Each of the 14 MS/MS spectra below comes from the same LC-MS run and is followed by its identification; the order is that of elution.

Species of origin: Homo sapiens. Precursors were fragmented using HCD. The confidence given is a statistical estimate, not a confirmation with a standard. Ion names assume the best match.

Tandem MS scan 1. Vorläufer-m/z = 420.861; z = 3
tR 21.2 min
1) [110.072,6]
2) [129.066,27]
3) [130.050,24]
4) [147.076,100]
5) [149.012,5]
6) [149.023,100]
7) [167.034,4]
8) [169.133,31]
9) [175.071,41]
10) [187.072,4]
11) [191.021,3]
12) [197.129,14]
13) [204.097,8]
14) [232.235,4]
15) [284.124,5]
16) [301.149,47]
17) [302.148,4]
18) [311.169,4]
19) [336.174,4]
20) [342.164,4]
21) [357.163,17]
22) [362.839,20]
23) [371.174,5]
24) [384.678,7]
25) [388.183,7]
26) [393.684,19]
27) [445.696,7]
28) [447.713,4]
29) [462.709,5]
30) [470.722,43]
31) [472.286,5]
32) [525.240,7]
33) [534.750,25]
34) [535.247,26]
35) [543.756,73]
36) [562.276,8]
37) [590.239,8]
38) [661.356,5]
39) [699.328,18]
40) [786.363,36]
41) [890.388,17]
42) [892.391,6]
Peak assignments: {"imm. H": 110.072, "y1-H2O": 129.066, "y1-NH3": 130.050, "y1": 147.076, "int PV-CO": 169.133, "b2": 175.071, "y2-NH3": 187.072, "int PV": 197.129, "y2": 204.097, "y3-NH3": 284.124, "y3": 301.149, "int PVN": 311.169, "y10+++": 362.839, "y4": 388.183, "y8++": 445.696, "y5": 525.240, "y10-H2O++": 534.750, "y10-NH3++": 535.247, "y10++": 543.756, "int PVNNH": 562.276, "int PVNNHH": 699.328, "y8": 890.388}
Putative IDs: {"SSPVNNHHSPGQ": "99%"}
Modified residues: none | Matched intensity: 64%

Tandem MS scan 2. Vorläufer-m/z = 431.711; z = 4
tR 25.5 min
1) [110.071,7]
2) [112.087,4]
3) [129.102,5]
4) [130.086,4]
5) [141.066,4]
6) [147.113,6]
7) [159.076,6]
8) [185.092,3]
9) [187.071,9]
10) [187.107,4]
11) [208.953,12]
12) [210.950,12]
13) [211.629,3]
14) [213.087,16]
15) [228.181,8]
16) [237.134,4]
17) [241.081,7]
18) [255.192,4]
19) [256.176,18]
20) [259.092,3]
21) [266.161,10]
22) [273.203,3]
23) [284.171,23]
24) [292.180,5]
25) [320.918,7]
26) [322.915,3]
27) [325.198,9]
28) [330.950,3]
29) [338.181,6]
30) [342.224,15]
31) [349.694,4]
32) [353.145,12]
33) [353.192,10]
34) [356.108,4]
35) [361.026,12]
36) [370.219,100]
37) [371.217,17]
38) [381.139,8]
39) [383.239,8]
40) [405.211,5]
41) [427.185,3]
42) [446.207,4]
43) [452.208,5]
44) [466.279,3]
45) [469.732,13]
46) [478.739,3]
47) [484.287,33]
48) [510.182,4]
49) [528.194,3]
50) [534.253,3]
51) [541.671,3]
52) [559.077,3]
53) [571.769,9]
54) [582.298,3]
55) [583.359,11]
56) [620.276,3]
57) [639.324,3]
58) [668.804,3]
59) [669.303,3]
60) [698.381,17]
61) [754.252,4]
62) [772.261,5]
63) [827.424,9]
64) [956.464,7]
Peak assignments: {"imm. H": 110.071, "imm. R-NH3": 112.087, "y1-H2O": 129.102, "y1-NH3": 130.086, "y1": 147.113, "int GE-CO": 159.076, "int PD-CO": 185.092, "int GE": 187.071, "int PD": 213.087, "a2": 228.181, "int VH": 237.134, "int EE-H2O": 241.081, "b2": 256.176, "int EE": 259.092, "y2-H2O": 266.161, "y2": 284.171, "y5++": 292.180, "int TVH": 338.181, "a3": 342.224, "y6++": 349.694, "b3-NH3": 353.192, "b3": 370.219, "y3": 383.239, "y7-H2O++": 405.211, "y12+++": 452.208, "y4-H2O": 466.279, "y8-H2O++": 469.732, "y8++": 478.739, "y4": 484.287, "int PDGEE": 528.194, "y9-H2O++": 534.253, "y10++": 571.769, "b5": 582.298, "y5": 583.359, "y11-H2O++": 620.276, "b6": 639.324, "y12-H2O++": 668.804, "y12-H2O++ iso1": 669.303, "y6": 698.381, "y7": 827.424, "y8": 956.464}
Putative IDs: {"RVNPDGEEEDVTVHK": "99%"}
Modified residues: none | Matched intensity: 75%

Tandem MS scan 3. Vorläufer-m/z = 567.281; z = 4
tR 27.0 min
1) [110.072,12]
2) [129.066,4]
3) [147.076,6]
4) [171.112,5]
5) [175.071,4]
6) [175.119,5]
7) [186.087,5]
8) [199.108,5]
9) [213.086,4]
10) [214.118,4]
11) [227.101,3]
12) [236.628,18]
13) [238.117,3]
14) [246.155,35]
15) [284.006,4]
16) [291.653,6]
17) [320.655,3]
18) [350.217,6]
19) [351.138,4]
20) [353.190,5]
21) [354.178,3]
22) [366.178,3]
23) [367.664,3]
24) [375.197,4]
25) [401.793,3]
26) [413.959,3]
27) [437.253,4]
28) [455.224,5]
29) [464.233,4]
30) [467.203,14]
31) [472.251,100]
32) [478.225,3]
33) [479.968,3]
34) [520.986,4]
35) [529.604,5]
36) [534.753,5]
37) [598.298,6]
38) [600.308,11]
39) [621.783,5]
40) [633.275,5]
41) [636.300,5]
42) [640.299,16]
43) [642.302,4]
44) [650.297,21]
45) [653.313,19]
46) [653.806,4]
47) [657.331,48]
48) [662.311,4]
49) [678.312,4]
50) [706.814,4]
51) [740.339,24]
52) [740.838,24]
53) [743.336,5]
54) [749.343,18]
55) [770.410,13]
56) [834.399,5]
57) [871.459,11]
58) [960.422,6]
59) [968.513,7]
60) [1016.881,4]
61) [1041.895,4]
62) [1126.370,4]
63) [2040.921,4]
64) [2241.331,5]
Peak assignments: {"imm. H": 110.072, "int LG": 171.112, "y1": 175.119, "int GQ": 186.087, "a2": 199.108, "int VN": 214.118, "b2": 227.101, "y4++": 236.628, "y2": 246.155, "y5-H2O++": 291.653, "y6-NH3++": 320.655, "y3": 375.197, "y4-NH3": 455.224, "y4": 472.251, "y5": 600.308, "y6-NH3": 640.299, "y6": 657.331, "b14-NH3++": 740.339, "b14-NH3++ iso1": 740.838, "y7": 770.410, "y8": 871.459, "y9": 968.513}
Putative IDs: {"[Acetyl]-SPVNNHHSPGQTPTLGQPEAR": "99%"}
Modified residues: acetylation on the N-terminus | Matched intensity: 61%

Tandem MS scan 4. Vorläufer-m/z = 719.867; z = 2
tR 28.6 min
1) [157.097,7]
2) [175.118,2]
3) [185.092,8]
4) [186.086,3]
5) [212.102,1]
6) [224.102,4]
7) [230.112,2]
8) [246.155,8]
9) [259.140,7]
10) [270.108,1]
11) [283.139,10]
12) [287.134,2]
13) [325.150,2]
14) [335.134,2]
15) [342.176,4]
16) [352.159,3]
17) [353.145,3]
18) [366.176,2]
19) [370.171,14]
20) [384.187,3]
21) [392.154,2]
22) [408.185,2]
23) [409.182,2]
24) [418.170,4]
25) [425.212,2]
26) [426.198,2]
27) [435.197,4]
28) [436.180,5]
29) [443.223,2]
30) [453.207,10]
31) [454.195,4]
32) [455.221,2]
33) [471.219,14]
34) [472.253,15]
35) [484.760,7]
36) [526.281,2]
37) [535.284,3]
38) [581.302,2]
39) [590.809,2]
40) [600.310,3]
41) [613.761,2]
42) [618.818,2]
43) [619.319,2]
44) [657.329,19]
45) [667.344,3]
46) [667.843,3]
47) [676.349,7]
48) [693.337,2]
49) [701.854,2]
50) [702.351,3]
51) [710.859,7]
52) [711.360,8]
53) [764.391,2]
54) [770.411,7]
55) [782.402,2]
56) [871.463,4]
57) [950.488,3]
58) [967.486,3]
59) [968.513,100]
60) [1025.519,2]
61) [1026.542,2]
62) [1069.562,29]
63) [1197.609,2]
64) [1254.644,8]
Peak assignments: {"a2": 157.097, "y1": 175.118, "b2": 185.092, "int GQ": 186.086, "int QT-H2O": 212.102, "b3-H2O": 224.102, "int QT": 230.112, "y2": 246.155, "int PGQ": 283.139, "int GQT": 287.134, "a4": 342.176, "b4-H2O": 352.159, "b4-NH3": 353.145, "b4": 370.171, "int PGQT": 384.187, "int QPEA": 426.198, "a5": 443.223, "b5-H2O": 453.207, "b5-NH3": 454.195, "y4-NH3": 455.221, "b5": 471.219, "y4": 472.253, "y9++": 484.760, "y10-H2O++": 526.281, "y10++": 535.284, "y5": 600.310, "y12-H2O++": 618.818, "y12-H2O++ iso1": 619.319, "y6": 657.329, "y13-H2O++": 667.344, "y13-NH3++": 667.843, "y13++": 676.349, "p-H2O++": 710.859, "p-NH3++": 711.360, "b8-H2O": 764.391, "y7": 770.411, "b8": 782.402, "y8": 871.463, "b10": 967.486, "y9": 968.513, "y10": 1069.562, "y11": 1197.609, "y12": 1254.644}
Putative IDs: {"SPGQTPTLGQPEAR": "99%"}
Modified residues: none | Matched intensity: 86%

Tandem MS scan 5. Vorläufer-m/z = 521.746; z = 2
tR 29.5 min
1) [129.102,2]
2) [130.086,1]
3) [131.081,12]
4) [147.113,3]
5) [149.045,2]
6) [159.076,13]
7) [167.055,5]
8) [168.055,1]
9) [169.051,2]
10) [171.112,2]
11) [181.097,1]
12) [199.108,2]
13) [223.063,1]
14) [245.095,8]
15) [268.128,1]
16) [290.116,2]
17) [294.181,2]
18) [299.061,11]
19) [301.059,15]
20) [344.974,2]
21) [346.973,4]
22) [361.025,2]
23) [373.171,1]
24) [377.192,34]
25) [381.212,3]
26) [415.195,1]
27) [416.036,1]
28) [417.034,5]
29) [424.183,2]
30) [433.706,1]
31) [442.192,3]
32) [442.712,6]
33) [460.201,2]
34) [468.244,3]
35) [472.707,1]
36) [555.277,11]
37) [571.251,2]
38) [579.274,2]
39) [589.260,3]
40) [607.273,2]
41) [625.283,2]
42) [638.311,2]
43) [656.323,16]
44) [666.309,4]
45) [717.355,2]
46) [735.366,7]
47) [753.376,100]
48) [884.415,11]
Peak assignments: {"y1-H2O": 129.102, "y1-NH3": 130.086, "a2": 131.081, "y1": 147.113, "b2": 159.076, "int PT-CO": 171.112, "int PT-H2O": 181.097, "int PT": 199.108, "b3": 290.116, "y2": 294.181, "int PTSS": 373.171, "y7++": 377.192, "y3": 381.212, "y8-H2O++": 433.706, "y8++": 442.712, "int PTSSS": 460.201, "y4": 468.244, "y5": 555.277, "int PTSSSF": 607.273, "y6-H2O": 638.311, "y6": 656.323, "y7-H2O": 735.366, "y7": 753.376, "y8": 884.415}
Putative IDs: {"SAMPTSSSFK": "99%"}
Modified residues: none | Matched intensity: 75%

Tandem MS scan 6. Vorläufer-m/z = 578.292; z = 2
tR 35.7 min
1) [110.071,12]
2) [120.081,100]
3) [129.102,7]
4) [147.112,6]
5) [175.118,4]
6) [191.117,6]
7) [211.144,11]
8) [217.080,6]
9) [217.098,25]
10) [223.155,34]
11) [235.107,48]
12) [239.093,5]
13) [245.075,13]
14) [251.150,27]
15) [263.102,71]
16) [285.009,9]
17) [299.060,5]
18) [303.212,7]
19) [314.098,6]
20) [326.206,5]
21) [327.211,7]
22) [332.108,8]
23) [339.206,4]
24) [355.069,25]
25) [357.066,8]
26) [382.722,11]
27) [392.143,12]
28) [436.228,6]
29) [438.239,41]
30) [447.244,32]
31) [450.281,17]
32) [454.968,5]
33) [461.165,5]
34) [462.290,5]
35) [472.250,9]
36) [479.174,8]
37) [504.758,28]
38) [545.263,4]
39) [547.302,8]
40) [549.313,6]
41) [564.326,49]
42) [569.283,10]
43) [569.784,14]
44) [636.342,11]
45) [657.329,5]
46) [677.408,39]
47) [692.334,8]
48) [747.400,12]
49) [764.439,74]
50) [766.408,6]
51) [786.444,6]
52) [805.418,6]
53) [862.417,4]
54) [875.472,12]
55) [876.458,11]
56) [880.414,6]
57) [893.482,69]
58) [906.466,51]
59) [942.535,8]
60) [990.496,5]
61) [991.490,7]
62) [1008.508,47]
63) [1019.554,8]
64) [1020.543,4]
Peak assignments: {"imm. F": 120.081, "y1-H2O": 129.102, "y1": 147.112, "int ES": 217.080, "a2": 235.107, "int DE": 245.075, "b2": 263.102, "y2": 303.212, "int DES-H2O": 314.098, "int DES": 332.108, "y5++": 339.206, "y6++": 382.722, "b3": 392.143, "y7-H2O++": 438.239, "y7++": 447.244, "y3": 450.281, "b4-H2O": 461.165, "b4": 479.174, "y8++": 504.758, "y4-NH3": 547.302, "y4": 564.326, "p-H2O++": 569.283, "p-NH3++": 569.784, "y5": 677.408, "y6": 764.439, "y7-H2O": 875.472, "y7-NH3": 876.458, "y7": 893.482, "y8-H2O": 990.496, "y8-NH3": 991.490, "y8": 1008.508}
Putative IDs: {"FDESLNFRK": "99%"}
Modified residues: none | Matched intensity: 69%

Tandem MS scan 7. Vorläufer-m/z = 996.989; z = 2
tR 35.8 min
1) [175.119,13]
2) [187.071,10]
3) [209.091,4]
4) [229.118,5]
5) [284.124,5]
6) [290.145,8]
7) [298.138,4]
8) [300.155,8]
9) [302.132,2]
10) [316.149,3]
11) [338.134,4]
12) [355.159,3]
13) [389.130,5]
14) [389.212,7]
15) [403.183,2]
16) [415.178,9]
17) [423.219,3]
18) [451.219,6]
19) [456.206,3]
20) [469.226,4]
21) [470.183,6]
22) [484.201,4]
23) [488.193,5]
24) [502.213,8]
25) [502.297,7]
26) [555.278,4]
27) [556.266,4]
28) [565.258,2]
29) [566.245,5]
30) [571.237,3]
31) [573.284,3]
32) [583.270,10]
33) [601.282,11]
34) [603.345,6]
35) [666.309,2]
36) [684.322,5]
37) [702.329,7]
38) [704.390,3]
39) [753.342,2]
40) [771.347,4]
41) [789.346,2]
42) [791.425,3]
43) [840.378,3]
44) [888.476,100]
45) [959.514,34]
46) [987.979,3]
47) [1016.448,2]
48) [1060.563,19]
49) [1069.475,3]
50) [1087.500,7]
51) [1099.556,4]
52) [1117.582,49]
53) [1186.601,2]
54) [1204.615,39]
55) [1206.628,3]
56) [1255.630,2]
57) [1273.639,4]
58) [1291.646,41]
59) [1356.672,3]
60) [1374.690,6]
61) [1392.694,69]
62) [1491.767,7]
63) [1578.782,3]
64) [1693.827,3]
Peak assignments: {"y1": 175.119, "b2": 187.071, "int ID": 229.118, "int DSV-H2O": 284.124, "y2": 290.145, "int IDS-H2O": 298.138, "b3": 300.155, "int DSV": 302.132, "int IDS": 316.149, "y3": 389.212, "int DSVT": 403.183, "b4": 415.178, "b5-H2O": 484.201, "b5": 502.213, "y4": 502.297, "a6": 573.284, "b6-H2O": 583.270, "b6": 601.282, "y5": 603.345, "b7-H2O": 684.322, "b7": 702.329, "y6": 704.390, "b8-H2O": 771.347, "y7": 791.425, "y8": 888.476, "y9": 959.514, "p-H2O++": 987.979, "b11-H2O": 1016.448, "y10": 1060.563, "y11": 1117.582, "y12-H2O": 1186.601, "y12": 1204.615, "y13-H2O": 1273.639, "y13": 1291.646, "y14-H2O": 1374.690, "y14": 1392.694, "y15": 1491.767, "y16": 1578.782, "y17": 1693.827}
Putative IDs: {"GEIDSVTSSGTAPSTTLVDR": "99%"}
Modified residues: none | Matched intensity: 85%

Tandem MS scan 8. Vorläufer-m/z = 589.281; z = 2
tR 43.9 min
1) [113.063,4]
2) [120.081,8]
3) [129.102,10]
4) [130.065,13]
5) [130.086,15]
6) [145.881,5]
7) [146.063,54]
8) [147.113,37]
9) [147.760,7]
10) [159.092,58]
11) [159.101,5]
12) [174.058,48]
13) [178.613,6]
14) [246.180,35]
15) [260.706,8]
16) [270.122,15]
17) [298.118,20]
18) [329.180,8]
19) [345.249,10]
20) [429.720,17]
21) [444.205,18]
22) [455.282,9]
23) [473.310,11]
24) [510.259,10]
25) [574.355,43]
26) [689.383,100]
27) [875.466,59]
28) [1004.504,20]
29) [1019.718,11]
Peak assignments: {"y1-H2O": 129.102, "y1-NH3": 130.086, "a1": 146.063, "y1": 147.113, "imm. W": 159.092, "b1": 174.058, "y2": 246.180, "int TQV": 329.180, "y3": 345.249, "y7-NH3++": 429.720, "int DTQV": 444.205, "y4": 473.310, "y5": 574.355, "y6": 689.383, "y7": 875.466, "y8": 1004.504}
Putative IDs: {"[Acetyl]-MEWDTQVVK": "99%"}
Modified residues: acetylation on the N-terminus | Matched intensity: 82%

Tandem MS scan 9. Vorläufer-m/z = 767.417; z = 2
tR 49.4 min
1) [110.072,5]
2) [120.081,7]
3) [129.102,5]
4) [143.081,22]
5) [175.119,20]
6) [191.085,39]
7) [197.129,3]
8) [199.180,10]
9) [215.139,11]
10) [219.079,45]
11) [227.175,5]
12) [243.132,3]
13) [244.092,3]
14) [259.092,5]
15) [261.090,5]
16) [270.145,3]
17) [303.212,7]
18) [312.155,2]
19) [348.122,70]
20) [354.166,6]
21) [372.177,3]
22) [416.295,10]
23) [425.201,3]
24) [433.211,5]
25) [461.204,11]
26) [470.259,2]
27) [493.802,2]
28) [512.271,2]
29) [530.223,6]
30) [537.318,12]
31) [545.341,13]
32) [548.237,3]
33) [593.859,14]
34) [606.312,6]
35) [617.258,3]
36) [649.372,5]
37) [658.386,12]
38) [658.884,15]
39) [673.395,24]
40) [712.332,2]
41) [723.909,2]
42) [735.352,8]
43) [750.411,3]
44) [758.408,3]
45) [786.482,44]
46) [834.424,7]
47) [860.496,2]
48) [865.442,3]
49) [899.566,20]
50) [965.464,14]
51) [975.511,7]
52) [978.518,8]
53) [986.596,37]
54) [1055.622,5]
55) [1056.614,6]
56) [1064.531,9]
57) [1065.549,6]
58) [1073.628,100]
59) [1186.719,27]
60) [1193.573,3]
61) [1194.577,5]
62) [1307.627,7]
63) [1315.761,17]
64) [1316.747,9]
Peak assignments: {"y1": 175.119, "a2": 191.085, "int IL-CO": 199.180, "int EI-CO": 215.139, "b2": 219.079, "int IL": 227.175, "int EI": 243.132, "int ME": 261.090, "y2": 303.212, "b3": 348.122, "y3": 416.295, "a4": 433.211, "b4": 461.204, "y8++": 493.802, "b5-H2O": 530.223, "y9++": 537.318, "y4": 545.341, "b5": 548.237, "y10++": 593.859, "b6-H2O": 617.258, "y11-H2O++": 649.372, "y11++": 658.386, "y11++ iso1": 658.884, "y5": 673.395, "p-H2O++": 758.408, "y6": 786.482, "y7": 899.566, "y8": 986.596, "y9-H2O": 1055.622, "y9": 1073.628, "y10": 1186.719, "y11": 1315.761}
Putative IDs: {"SMEISSILQELKR": "99%"}
Modified residues: none | Matched intensity: 77%

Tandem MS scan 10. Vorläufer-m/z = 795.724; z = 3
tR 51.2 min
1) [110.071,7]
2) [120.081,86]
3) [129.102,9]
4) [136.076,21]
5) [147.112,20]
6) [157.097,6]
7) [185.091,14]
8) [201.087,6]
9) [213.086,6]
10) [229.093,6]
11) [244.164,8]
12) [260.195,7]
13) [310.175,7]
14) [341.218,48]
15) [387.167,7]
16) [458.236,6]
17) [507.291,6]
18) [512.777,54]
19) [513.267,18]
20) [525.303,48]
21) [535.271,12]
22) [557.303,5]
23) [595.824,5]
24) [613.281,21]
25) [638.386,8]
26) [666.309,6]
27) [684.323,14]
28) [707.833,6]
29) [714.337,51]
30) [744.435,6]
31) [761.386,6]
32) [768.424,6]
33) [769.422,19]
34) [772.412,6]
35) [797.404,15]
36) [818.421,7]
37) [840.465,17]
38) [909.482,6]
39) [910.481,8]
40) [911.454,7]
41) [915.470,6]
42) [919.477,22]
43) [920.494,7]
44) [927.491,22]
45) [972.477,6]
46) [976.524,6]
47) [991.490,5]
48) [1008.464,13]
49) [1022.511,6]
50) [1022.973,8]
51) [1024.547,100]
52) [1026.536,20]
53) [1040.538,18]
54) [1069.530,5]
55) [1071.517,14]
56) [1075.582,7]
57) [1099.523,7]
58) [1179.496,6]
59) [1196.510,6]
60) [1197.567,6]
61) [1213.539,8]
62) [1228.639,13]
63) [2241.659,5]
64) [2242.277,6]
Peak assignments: {"imm. F": 120.081, "y1-H2O": 129.102, "y1": 147.112, "a2": 185.091, "int EA": 201.087, "b2": 213.086, "int NN": 229.093, "y2": 244.164, "y3": 341.218, "int PSAM": 387.167, "y5-H2O": 507.291, "y10++": 512.777, "y5": 525.303, "b6": 613.281, "y6": 638.386, "b7-H2O": 666.309, "b7": 684.323, "y7": 769.422, "b8": 797.404, "y8": 840.465, "y9-H2O": 909.482, "y9-H2O iso1": 910.481, "b9": 911.454, "y9": 927.491, "b10-NH3": 1008.464, "y10": 1024.547, "b12-NH3": 1196.510, "b12": 1213.539, "y12": 1228.639}
Putative IDs: {"PDGTLEALNNMGFPSAMLPSPPK isolated at M+1": "90%"}
Modified residues: none | Matched intensity: 64%

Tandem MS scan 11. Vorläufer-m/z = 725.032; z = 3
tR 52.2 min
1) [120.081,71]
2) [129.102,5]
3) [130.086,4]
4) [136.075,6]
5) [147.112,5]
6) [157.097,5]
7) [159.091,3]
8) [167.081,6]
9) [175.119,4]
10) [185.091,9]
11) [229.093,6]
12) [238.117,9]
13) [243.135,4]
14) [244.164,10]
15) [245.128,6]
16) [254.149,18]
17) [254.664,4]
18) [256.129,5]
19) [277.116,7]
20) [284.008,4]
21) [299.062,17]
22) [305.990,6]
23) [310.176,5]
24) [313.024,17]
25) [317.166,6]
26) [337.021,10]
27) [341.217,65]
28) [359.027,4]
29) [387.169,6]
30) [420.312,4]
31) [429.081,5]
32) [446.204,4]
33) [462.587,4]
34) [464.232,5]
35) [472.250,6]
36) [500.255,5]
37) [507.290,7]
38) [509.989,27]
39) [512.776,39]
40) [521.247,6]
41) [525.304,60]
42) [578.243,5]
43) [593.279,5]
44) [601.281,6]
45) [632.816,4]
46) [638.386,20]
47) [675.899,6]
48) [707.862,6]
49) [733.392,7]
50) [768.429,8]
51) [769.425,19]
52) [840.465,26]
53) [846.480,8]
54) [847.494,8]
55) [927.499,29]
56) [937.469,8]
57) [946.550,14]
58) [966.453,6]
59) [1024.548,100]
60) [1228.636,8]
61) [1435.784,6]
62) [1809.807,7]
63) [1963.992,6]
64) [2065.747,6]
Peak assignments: {"imm. F": 120.081, "y1-H2O": 129.102, "y1-NH3": 130.086, "y1": 147.112, "int PS-CO": 157.097, "int PS-H2O": 167.081, "int PS": 185.091, "int NN": 229.093, "int PSA-H2O": 238.117, "int LE": 243.135, "y2": 244.164, "int FP": 245.128, "b3-H2O": 254.149, "int PSA": 256.129, "y3": 341.217, "int PSAM": 387.169, "int PSAML": 500.255, "y5-H2O": 507.290, "y10++": 512.776, "y5": 525.304, "y6": 638.386, "y7": 769.425, "y8": 840.465, "y9": 927.499, "y10": 1024.548, "y12": 1228.636}
Putative IDs: {"GTLEALNNMGFPSAMLPSPPK isolated at M+1": "90%"}
Modified residues: none | Matched intensity: 67%

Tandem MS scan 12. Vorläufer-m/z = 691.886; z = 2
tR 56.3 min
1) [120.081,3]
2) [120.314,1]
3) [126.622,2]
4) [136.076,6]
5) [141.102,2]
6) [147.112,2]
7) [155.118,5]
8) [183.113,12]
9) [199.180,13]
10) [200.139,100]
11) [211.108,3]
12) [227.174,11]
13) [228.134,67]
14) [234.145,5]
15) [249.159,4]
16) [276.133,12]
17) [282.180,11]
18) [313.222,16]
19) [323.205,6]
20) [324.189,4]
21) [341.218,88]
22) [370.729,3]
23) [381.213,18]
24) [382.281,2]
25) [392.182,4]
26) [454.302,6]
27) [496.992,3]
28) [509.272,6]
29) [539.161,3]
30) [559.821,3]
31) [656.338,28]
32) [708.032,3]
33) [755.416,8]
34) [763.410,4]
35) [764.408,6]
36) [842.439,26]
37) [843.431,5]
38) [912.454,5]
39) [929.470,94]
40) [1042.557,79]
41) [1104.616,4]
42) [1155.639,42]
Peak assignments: {"imm. F": 120.081, "y1": 147.112, "int LL-CO": 199.180, "a2": 200.139, "b2-NH3": 211.108, "int LL": 227.174, "b2": 228.134, "y2": 234.145, "int FQ": 276.133, "a3": 313.222, "b3-H2O": 323.205, "b3-NH3": 324.189, "b3": 341.218, "y3": 381.213, "b4": 454.302, "y4": 509.272, "y5": 656.338, "y7": 842.439, "y8": 929.470, "y9": 1042.557, "y10": 1155.639}
Putative IDs: {"NLLLSSVFQFSK": "99%"}
Modified residues: none | Matched intensity: 87%

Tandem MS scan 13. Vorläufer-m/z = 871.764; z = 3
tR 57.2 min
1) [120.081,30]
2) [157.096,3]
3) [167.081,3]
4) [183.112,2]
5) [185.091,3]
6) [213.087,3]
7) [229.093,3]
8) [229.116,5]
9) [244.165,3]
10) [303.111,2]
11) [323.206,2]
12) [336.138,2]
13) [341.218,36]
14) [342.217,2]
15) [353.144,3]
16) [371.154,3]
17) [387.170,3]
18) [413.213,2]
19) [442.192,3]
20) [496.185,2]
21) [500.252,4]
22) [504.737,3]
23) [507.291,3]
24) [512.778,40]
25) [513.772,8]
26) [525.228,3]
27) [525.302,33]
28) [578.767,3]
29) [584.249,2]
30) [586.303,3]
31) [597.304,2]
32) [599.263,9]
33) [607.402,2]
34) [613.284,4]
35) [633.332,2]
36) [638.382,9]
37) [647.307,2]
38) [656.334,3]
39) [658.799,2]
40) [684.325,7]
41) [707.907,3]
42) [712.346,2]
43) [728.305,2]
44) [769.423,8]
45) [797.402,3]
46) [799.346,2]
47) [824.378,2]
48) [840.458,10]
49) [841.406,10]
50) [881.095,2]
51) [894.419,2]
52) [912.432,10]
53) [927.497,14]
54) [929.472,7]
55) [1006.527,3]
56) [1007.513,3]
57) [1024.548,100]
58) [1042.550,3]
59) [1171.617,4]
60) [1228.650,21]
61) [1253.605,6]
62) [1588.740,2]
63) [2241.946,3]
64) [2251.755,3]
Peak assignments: {"imm. F": 120.081, "int PS-CO": 157.096, "int PS-H2O": 167.081, "int PS": 185.091, "int DP": 213.087, "int NN": 229.093, "b2": 229.116, "y2": 244.165, "int NMG": 303.111, "y3-H2O": 323.206, "int MGF": 336.138, "y3": 341.218, "int PDGT": 371.154, "int PSAM": 387.170, "int ALNN": 413.213, "int PSAML": 500.252, "y5-H2O": 507.291, "y10++": 512.778, "y5": 525.302, "y11++": 586.303, "int PSAMLP": 597.304, "b6": 599.263, "int PDGTLE": 613.284, "y6": 638.382, "b7": 712.346, "y7": 769.423, "y8": 840.458, "b8": 841.406, "b9-H2O": 894.419, "b9": 912.432, "y9": 927.497, "y10-H2O": 1006.527, "y19++": 1007.513, "y10": 1024.548, "y11": 1171.617, "y12": 1228.650, "b12": 1253.605, "b15": 1588.740}
Putative IDs: {"IDPDGTLEALNNMGFPSAMLPSPPK isolated at M+1": "90%"}
Modified residues: none | Matched intensity: 84%

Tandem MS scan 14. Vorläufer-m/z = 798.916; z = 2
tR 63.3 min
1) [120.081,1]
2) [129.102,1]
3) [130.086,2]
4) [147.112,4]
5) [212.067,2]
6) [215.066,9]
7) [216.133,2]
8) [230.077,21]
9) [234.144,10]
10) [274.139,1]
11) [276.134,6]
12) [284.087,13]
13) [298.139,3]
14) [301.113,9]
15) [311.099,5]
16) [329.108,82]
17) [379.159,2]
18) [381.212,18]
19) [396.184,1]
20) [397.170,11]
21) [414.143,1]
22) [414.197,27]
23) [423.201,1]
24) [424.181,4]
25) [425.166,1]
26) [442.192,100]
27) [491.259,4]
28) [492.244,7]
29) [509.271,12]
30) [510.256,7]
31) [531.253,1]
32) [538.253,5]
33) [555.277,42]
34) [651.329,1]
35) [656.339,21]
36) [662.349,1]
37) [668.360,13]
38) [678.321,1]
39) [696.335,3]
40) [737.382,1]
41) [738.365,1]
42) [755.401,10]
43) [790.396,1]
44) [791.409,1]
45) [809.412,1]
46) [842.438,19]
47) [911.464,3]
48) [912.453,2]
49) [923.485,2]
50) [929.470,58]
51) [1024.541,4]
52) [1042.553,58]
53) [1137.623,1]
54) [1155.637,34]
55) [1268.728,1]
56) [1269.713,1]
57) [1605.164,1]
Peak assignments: {"imm. F": 120.081, "y1-H2O": 129.102, "y1-NH3": 130.086, "y1": 147.112, "b2": 215.066, "y2-H2O": 216.133, "int DN": 230.077, "y2": 234.144, "int SSV": 274.139, "int FQ": 276.134, "a3": 301.113, "b3-H2O": 311.099, "b3": 329.108, "y3": 381.212, "a4": 414.197, "int FQF": 423.201, "b4-H2O": 424.181, "b4-NH3": 425.166, "b4": 442.192, "y4-H2O": 491.259, "y4-NH3": 492.244, "y4": 509.271, "b5-NH3": 538.253, "b5": 555.277, "b6-NH3": 651.329, "y5": 656.339, "b6": 668.360, "b7-H2O": 737.382, "b7-NH3": 738.365, "p-NH3++": 790.396, "y8-H2O": 911.464, "b9-H2O": 923.485, "y8": 929.470, "y9-H2O": 1024.541, "y9": 1042.553, "y10-H2O": 1137.623, "y10": 1155.637, "y11": 1268.728}
Putative IDs: {"[Acetyl]-GDNLLLSSVFQFSK": "99%"}
Modified residues: acetylation on the N-terminus | Matched intensity: 87%